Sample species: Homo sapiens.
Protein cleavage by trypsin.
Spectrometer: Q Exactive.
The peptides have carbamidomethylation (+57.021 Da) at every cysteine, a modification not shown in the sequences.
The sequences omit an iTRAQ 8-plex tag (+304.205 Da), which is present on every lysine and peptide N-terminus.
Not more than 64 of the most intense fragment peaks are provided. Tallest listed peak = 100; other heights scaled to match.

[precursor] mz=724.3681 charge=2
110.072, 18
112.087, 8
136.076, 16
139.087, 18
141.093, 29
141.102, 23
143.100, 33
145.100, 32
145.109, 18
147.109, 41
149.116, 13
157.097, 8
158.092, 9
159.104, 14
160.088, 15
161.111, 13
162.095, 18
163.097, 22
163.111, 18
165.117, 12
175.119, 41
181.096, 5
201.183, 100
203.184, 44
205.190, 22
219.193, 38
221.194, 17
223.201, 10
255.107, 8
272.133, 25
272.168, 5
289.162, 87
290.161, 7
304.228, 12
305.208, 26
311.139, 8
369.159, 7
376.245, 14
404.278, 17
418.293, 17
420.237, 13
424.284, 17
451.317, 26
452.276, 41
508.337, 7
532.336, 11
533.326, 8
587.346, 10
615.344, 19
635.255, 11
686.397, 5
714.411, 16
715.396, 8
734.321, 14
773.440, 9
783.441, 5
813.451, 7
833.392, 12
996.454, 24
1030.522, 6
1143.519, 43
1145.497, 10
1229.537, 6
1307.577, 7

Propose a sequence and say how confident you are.
FYVVACDNR, secure, 99%

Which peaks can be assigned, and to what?
immonium R-NH3	112.087
immonium Y	136.076
y(1)-NH3	158.092
y(1)	175.119
y(2)-NH3	272.133
y(2)	289.162
a(1)	424.284
b(1)	452.276
a(2)	587.346
b(2)	615.344
y(5)	635.255
b(3)	714.411
y(6)	734.321
y(7)	833.392
y(8)	996.454

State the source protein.
Eosinophil cationic protein (RNASE3, P12724), residues 133 to 141.

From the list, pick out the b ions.
b1, b2 and b3.

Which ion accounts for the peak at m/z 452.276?
The peak at m/z 452.276 is assigned to b(1), which represents the first residue (F), charge 1+.

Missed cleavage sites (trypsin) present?
Missed cleavages: none.